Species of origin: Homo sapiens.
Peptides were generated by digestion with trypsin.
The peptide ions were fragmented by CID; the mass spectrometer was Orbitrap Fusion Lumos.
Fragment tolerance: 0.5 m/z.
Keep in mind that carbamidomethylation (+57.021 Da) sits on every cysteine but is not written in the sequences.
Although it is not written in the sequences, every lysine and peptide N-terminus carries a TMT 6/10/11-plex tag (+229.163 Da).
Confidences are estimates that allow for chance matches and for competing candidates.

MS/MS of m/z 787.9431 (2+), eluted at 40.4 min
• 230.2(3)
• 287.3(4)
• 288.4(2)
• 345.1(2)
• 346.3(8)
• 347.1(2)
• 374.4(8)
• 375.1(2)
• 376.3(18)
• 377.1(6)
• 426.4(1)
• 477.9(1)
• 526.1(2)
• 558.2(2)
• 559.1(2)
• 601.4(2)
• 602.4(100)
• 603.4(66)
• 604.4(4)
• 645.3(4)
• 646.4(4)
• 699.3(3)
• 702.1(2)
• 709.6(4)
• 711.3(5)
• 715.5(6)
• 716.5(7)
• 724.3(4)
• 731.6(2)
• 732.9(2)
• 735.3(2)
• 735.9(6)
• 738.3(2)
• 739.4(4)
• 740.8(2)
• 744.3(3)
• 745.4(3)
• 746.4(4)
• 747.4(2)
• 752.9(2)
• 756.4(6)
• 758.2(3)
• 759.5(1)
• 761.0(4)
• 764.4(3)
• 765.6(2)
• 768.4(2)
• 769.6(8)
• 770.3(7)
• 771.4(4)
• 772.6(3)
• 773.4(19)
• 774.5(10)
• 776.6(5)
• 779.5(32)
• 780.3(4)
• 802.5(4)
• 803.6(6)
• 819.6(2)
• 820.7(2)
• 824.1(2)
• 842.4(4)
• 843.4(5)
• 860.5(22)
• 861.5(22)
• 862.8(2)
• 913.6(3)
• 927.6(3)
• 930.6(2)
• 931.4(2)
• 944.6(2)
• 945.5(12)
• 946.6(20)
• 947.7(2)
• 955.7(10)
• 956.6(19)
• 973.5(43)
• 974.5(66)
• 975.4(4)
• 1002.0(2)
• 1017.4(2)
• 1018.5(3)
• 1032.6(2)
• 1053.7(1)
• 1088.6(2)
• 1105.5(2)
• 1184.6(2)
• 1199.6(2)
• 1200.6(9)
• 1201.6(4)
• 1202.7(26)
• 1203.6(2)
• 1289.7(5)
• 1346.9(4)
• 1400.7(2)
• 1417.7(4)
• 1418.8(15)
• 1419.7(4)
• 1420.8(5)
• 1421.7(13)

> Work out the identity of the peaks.
376.3 -> y1 | 602.4 -> y3 | 715.5 -> y4 | 802.5 -> y5 | 930.6 -> y6 | 601.4 -> y9++ | 287.3 -> b1 | 645.3 -> b5 | 773.4 -> b6 | 860.5 -> b7 | 973.5 -> b8 | 1199.6 -> b10 | 913.6 -> y6-NH3 | 756.4 -> b6-NH3 | 842.4 -> b7-H2O | 843.4 -> b7-NH3 | 955.7 -> b8-H2O | 956.6 -> b8-NH3 | 346.3 -> a2 | 745.4 -> a6 | 945.5 -> a8 | 377.1 -> y1 13C | 774.5 -> b6 13C

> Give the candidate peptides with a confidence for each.
- GSPSSQSIPEK: 0.99

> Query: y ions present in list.
y1, y3, y4, y5, y6 and y9.

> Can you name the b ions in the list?
b1, b5, b6, b7, b8 and b10.

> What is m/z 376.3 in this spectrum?
The peak at m/z 376.3 is y1: the last residue (K), charge 1+.